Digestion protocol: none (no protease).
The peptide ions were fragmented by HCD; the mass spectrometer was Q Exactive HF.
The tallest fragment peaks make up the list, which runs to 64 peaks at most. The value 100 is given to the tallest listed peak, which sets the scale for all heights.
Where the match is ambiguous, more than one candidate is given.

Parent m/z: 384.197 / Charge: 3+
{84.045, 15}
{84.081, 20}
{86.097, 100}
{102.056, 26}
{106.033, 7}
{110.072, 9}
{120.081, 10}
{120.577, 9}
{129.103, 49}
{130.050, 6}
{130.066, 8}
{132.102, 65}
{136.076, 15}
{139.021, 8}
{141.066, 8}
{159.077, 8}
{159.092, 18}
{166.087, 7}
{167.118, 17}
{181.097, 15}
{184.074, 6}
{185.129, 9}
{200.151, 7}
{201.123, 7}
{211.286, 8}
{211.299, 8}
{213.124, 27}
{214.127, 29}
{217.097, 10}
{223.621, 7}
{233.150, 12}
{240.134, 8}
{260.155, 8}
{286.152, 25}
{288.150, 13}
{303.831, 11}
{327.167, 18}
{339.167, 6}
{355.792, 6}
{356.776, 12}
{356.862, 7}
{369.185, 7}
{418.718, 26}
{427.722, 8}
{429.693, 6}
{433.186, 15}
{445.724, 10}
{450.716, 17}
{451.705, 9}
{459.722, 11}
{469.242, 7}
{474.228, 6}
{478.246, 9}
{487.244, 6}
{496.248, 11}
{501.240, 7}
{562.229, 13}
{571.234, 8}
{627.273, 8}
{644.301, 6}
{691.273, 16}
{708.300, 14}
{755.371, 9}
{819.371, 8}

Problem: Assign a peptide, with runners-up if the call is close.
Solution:
  REM(+15.99)EEKVTL (confidence 99%)

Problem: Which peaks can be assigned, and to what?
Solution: 86.10 is imm L/I, 132.10 is y1, 102.06 is imm E, 286.15 is b2, 84.08 is imm K-NH3, 450.72 is b7-H2O^2, 691.27 is b5, 84.05 is imm E-H2O, 433.19 is b3, 562.23 is b4, 233.15 is y2, 459.72 is b7^2, 217.10 is b3^2, 755.37 is b6-CH4SO, 627.27 is b5-CH4SO, 819.37 is b6, 501.24 is b8-H2O^2

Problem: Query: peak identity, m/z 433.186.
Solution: m/z 433.186, ion b3, the first 3 residues (REM), charge 1+.

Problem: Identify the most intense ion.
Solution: At m/z 86.097 the ion is imm L/I, which denotes the immonium ion of leucine or isoleucine.

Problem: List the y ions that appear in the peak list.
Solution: y1 and y2.